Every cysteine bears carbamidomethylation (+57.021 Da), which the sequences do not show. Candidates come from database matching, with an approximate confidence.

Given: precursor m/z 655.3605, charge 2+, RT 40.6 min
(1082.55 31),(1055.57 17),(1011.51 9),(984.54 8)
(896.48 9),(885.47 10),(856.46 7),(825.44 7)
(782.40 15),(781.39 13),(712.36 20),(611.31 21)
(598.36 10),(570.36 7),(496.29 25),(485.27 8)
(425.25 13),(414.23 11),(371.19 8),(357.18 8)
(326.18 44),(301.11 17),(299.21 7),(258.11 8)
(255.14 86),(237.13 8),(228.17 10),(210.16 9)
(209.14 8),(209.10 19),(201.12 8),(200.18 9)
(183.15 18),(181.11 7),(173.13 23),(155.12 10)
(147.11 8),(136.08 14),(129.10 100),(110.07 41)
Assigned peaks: immonium H = 110.07; int(AH-CO) = 181.11; a2 = 200.18; int(AH) = 209.10; b2-H2O = 210.16; b2 = 228.17; y2-H2O = 237.13; y2 = 255.14; int(ADA) = 258.11; b3 = 299.21; y3 = 326.18; int(VADA) = 357.18; int(ADAL) = 371.19; b4 = 414.23; y4 = 425.25; b5 = 485.27; y5 = 496.29; a6 = 570.36; b6 = 598.36; y6 = 611.31; y7 = 712.36; y8 = 825.44; b9 = 885.47; y9 = 896.48; b10 = 984.54; y10 = 1011.51; b11 = 1055.57; y11 = 1082.55
Interpretation: KVADALTN(deam)AVAHV [near certain, 99%]
Monoisotopic mass: 1308.7038 Da | Precursor error: +2.0 ppm | Intensity explained: 66% | From protein: Hemoglobin subunit alpha (HBA1, P69905) | Measured neutral mass: 1308.706 Da | Order taken from the database: K1-V2, H12-V13

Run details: Sample source (organism): Homo sapiens. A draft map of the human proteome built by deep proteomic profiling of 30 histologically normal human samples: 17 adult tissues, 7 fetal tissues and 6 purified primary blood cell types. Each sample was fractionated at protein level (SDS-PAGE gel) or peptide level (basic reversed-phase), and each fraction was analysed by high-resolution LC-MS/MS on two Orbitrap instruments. Conditions of this sample: clinical group: histologically normal; time: adult; material: prostate; extract: basic reversed-phase peptide fractionation; method: basic reversed-phase fractionation, LTQ Orbitrap Elite; fraction: 24. The technique used to fragment the peptides was HCD.